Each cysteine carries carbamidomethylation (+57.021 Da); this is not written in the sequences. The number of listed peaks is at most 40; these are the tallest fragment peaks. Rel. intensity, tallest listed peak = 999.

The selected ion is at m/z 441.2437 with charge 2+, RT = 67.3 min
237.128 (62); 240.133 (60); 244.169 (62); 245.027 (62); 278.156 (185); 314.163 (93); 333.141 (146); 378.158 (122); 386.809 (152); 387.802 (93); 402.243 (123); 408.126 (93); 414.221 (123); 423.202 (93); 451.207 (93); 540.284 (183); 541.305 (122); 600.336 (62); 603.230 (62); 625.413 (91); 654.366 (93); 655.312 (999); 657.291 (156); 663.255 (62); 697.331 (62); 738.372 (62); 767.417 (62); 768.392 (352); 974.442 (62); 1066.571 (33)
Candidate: LIDVYMK - 98%
Modifications: none
Theoretical neutral mass: 880.4728 Da
Error: +0.0 ppm
Matched intensity: 43%
Neutral mass: 880.473 Da
Fragment matches:
* 278.156 = y2
* 540.284 = y4
* 655.312 = y5
* 768.392 = y6

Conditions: Source species: Arabidopsis thaliana. Conditions of this sample: genotype: wild type; material: leaf; treatment: abscisic acid; time: 3 h; medium: soil; extract: persulfidated proteins (tag-switch, streptavidin enrichment). The digest was prepared with trypsin. Instrument = TripleTOF 5600.